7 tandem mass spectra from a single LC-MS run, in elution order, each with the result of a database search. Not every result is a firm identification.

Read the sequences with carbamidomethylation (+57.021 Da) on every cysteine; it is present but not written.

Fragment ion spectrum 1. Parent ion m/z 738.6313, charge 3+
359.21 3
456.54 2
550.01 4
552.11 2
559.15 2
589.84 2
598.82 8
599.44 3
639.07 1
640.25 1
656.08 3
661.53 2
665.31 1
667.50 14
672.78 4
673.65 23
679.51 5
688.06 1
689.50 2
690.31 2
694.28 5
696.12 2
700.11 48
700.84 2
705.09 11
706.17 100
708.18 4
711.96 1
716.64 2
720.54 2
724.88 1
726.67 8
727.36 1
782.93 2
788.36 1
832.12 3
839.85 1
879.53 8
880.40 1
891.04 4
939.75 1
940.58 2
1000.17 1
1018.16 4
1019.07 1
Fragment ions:
m/z 359.21: y3
m/z 550.01: y10-H3PO4^2
m/z 552.11: b5
m/z 598.82: y10^2
m/z 667.50: b13-H3PO4^2
m/z 705.09: y12^2
m/z 706.17: parent-H3PO4^3
m/z 708.18: b7-H3PO4
m/z 782.93: y14-H3PO4^2
m/z 879.53: b16-H3PO4^2
m/z 891.04: y16-H3PO4^2
m/z 1018.16: b9
m/z 1019.07: b9+i
Candidate: (pyro)-QSHSESS(ph)PDGEVKSRT(ph)PSR (low) / (pyro)-QSHSESS(ph)PDGEVKS(ph)RTPSR (very low) / (pyro)-QSHSESS(ph)PDGEVKSRTPS(ph)R (very low)

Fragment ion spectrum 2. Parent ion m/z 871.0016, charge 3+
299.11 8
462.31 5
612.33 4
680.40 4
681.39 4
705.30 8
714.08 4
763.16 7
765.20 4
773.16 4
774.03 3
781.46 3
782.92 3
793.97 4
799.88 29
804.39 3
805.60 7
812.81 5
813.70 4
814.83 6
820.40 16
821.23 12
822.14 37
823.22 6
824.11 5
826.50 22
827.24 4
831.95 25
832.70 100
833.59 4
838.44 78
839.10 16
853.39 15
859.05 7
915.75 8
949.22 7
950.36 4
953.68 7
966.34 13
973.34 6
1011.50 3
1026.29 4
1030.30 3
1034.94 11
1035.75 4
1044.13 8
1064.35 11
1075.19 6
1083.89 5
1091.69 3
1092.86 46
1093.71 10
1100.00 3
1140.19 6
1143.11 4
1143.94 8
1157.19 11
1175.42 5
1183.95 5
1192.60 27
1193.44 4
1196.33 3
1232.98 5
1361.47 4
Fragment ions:
m/z 299.11: b3
m/z 462.31: y4
m/z 680.40: b7
m/z 705.30: y6
m/z 781.46: b8
m/z 782.92: b15-H3PO4^2
m/z 820.40: y7
m/z 822.14: y13^2
m/z 831.95: b15^2
m/z 838.44: parent-H3PO4^3
m/z 915.75: y15^2
m/z 949.22: y8
m/z 950.36: y8+i
m/z 966.34: y16^2
m/z 1011.50: b18^2
m/z 1026.29: b19-H3PO4^2
m/z 1044.13: y19-H3PO4^2 or y18^2
m/z 1064.35: y9
m/z 1092.86: y19^2
m/z 1140.19: b20^2
m/z 1143.94: y21-H3PO4^2
m/z 1157.19: y20^2
m/z 1175.42: y10-H2O
m/z 1192.60: y21^2
m/z 1232.98: b22^2
Candidate: NLAKPGVTSTS(ph)DS(ph)EDEDDQEGEK (low) / NLAKPGVTST(ph)S(ph)DSEDEDDQEGEK (very low) / NLAKPGVTST(ph)SDS(ph)EDEDDQEGEK (very low)

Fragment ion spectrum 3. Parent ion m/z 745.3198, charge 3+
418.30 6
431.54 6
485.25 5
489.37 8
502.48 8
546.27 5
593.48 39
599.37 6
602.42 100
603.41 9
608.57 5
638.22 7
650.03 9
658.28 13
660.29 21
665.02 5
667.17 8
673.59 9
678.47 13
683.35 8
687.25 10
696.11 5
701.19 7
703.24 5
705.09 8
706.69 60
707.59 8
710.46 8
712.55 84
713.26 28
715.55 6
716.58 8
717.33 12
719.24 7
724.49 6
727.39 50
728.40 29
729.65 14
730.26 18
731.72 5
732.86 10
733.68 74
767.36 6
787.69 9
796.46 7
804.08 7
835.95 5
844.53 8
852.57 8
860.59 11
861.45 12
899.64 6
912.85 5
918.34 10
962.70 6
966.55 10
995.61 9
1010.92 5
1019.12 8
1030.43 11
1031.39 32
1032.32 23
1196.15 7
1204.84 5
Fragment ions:
m/z 418.30: y4
m/z 489.37: y5
m/z 546.27: y6
m/z 593.48: y15-H2O^2
m/z 602.42: y15^2
m/z 638.22: b13-H3PO4^2
m/z 650.03: y16-H2O^2
m/z 660.29: y8
m/z 678.47: b13-H2O^2
m/z 687.25: b13^2
m/z 710.46: b15-H3PO4^2
m/z 712.55: parent-H3PO4^3
m/z 717.33: y9
m/z 767.36: b17-H3PO4^2
m/z 861.45: y11
m/z 918.34: b8
m/z 966.55: b21^2
m/z 1030.43: b23^2 or b10-H3PO4
m/z 1031.39: b9
m/z 1032.32: b9+i
Candidate: TRAYS(ph)GSDLPSGTGSGGGGADGAR (low) / TRAYSGS(ph)DLPSGTGSGGGGADGAR (very low) / T(ph)RAYSGSDLPSGTGSGGGGADGAR (very low) / TRAY(ph)SGSDLPSGTGSGGGGADGAR (very low)

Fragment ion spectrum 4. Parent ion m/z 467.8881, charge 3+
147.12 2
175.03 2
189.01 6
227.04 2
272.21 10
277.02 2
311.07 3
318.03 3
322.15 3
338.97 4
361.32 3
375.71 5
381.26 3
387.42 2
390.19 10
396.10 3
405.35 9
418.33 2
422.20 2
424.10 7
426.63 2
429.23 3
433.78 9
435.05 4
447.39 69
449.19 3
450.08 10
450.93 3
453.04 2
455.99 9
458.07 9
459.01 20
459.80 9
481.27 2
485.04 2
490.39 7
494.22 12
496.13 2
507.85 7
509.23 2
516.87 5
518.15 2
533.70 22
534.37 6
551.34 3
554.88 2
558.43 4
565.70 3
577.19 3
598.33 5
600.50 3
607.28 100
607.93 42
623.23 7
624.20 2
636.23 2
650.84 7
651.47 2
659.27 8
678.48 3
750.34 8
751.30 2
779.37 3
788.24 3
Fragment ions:
m/z 189.01: b2
m/z 272.21: y2
m/z 390.19: y6^2 or b7^2
m/z 405.35: y10^3
m/z 433.78: y7^2
m/z 490.39: y8^2
m/z 516.87: b10-H3PO4^2
m/z 533.70: y9^2
m/z 558.43: y10-H3PO4^2
m/z 607.28: y10^2
m/z 650.84: y11^2
Candidate: TSFSLSRPSS(ph)PR (fairly high) / TSFSLSRPS(ph)SPR (very low)
Share of listed intensity explained: 37%

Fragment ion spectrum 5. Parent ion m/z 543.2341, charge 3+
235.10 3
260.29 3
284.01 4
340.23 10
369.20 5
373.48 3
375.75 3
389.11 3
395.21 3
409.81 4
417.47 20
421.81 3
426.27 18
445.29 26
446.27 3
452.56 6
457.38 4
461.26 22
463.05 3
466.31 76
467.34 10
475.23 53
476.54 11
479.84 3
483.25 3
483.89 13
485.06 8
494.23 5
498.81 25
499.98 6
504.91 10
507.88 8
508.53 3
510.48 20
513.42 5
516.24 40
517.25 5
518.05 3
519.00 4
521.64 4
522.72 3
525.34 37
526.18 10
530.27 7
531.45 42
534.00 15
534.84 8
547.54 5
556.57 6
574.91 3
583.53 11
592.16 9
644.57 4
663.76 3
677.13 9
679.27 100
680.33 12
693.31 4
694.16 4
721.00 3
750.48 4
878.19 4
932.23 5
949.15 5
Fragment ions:
m/z 340.23: y7^2
m/z 375.75: y8^2
m/z 426.27: b8-H3PO4^2
m/z 445.29: y5
m/z 446.27: y5+i
m/z 466.31: b8-H2O^2
m/z 475.23: b8^2
m/z 476.54: y10^2
m/z 507.88: b9-H3PO4^2
m/z 516.24: y6
m/z 517.25: y6+i
m/z 525.34: y11^2
m/z 592.16: b10^2 or b11-H3PO4^2
m/z 677.13: b5
m/z 679.27: y7
m/z 680.33: y7+i
m/z 693.31: b6-H3PO4
m/z 750.48: y8
m/z 878.19: b7
Candidate: S(ph)HSWVNSAYAPGGSK (medium) / SHS(ph)WVNSAYAPGGSK (very low)

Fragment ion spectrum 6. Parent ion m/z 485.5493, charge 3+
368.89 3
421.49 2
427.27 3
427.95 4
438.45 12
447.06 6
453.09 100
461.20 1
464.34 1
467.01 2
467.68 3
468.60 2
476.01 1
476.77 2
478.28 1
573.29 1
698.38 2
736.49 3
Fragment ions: no assignments
Candidate: no peptide assigned

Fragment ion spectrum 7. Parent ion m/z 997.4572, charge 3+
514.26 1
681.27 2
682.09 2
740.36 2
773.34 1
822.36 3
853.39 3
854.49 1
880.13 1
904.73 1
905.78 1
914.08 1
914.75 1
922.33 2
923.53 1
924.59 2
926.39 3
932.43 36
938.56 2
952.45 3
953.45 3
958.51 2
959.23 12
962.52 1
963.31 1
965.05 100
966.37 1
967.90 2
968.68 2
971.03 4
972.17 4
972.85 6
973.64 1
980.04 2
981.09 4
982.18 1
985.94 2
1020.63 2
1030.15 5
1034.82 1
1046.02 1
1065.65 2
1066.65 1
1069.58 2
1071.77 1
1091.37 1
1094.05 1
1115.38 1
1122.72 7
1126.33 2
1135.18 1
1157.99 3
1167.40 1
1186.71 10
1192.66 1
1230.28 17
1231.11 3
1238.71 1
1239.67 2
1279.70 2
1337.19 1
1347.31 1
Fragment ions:
m/z 681.27: y12^2
m/z 822.36: y14^2
m/z 853.39: b7
m/z 854.49: b7+i
m/z 952.45: b8
m/z 965.05: parent-H3PO4^3
m/z 971.03: y17-H3PO4^2
m/z 972.85: b16^2
m/z 1065.65: b9
m/z 1066.65: b9+i
m/z 1230.28: y21-H2O^2
Candidate: RLEDLLIVIS(ph)DS(ph)DGEETKEENGLQK (medium) / RLEDLLIVIS(ph)DSDGEET(ph)KEENGLQK (very low)

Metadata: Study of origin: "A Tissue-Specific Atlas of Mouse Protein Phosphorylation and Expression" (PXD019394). Sample source (organism): Mus musculus. Conditions of this sample: run type: fraction series; material: testis; extract: phosphopeptides, SCX-IMAC enrichment; fraction: 9. Digestion enzyme: trypsin. Precursors were fragmented using CID; instrument: LTQ Orbitrap. Fragments were measured at unit resolution, so match them within 0.5 m/z.